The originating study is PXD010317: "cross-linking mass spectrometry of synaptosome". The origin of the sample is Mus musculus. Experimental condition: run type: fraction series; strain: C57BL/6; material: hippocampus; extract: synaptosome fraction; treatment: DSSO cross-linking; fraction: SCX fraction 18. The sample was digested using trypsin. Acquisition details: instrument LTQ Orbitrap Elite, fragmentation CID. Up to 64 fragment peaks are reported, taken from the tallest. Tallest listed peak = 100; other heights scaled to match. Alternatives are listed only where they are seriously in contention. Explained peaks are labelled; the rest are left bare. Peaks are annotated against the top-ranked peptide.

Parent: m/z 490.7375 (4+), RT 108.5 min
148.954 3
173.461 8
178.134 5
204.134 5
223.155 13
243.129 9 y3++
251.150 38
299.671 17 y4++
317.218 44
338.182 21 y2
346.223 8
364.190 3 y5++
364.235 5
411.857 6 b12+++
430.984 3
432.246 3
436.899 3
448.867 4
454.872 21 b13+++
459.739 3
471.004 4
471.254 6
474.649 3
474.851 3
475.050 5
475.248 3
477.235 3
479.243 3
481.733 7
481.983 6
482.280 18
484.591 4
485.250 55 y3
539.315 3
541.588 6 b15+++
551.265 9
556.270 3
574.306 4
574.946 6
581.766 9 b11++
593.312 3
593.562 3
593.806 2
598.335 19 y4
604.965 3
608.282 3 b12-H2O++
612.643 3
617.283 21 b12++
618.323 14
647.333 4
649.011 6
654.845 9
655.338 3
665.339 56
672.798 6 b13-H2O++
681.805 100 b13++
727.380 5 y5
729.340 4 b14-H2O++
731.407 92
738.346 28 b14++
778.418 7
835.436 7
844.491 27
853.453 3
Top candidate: DFRGDSGGRDVAELFYR, probability 90%
Error: -1.3 ppm
From protein: AP-4 complex subunit mu-1 (Ap4m1, Q9JKC7)
Position in protein: 19-35
Protein's organism: Mus musculus
Precursor neutral mass: 1958.921 Da
Order not shown by the fragments: D1-V11, Y16-R17